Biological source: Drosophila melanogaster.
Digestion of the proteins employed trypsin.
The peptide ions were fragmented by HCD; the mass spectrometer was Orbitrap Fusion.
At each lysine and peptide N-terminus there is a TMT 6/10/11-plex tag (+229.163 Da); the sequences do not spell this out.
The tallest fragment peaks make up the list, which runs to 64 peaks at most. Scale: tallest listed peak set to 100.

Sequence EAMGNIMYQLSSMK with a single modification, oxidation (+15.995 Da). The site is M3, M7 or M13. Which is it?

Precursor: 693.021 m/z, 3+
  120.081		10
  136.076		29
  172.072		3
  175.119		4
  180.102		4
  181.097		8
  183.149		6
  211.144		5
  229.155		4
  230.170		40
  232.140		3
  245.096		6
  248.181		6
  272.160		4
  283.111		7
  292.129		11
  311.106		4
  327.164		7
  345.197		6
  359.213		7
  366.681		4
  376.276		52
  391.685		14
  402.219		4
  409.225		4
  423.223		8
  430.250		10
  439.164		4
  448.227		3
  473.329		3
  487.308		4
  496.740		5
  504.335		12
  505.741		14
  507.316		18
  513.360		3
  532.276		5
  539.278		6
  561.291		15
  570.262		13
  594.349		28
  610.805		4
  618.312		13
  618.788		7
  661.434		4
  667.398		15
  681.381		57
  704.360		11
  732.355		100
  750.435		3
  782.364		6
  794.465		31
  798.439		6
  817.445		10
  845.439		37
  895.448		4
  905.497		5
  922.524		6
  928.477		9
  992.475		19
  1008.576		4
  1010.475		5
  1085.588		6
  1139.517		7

The signal assigned to b3 at 561.291, b5 at 732.355 and b6 at 845.439 is compatible with M7 and not with M3. y3 at 594.349, y4 at 681.381 and y5 at 794.465 can be matched with the modification on M7, but not with it on M13. It sits on M7: EAMGNIM[+15.9949]YQLSSMK.

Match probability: 0.99
What each peak is: 136.076 immonium Y, 172.072 int GN, 230.170 cleaved tag, 283.111 int M[+15.9949]Y-28, 292.129 int YQ, 311.106 int M[+15.9949]Y, 359.213 b1, 376.276 y1, 430.250 b2, 439.164 int M[+15.9949]YQ, 507.316 y2, 561.291 b3, 594.349 y3, 618.312 b4, 681.381 y4, 704.360 a5, 732.355 b5, 794.465 y5, 817.445 a6, 845.439 b6, 905.497 y6-17, 922.524 y6, 928.477 b7-64, 992.475 b7, 1085.588 y7